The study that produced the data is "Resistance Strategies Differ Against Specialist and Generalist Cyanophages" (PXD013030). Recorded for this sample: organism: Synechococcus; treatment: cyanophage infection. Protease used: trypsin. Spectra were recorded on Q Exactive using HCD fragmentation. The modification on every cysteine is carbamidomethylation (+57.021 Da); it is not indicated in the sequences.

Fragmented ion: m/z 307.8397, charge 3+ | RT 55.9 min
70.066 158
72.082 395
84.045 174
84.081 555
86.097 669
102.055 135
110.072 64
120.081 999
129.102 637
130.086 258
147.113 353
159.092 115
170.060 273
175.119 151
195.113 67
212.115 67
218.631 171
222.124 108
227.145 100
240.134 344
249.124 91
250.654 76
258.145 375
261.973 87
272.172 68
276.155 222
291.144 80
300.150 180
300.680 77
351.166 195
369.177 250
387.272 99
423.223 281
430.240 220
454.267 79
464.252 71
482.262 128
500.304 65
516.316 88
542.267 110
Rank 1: QKELFEK, highly likely, 90%
Mods: none; Monoisotopic mass: 920.4967 Da; Share of listed intensity explained: 63%; Residues the ladder does not order: Q1-L4
Fragment assignments: 147.113 [y1 +K], 276.155 [y2 +E], 423.223 [y3 +F], 212.115 [y3++], 129.102 [y1-H2O], 130.086 [y1-NH3], 258.145 [y2-H2O], 240.134 [b2-NH3], 120.081 [b2-H2O++], 369.177 [b3-NH3], 482.262 [b4-NH3], 84.045 [Imm-E-H2O], 84.081 [Imm-K-NH3], 86.097 [Imm-L/I], 102.055 [Imm-E]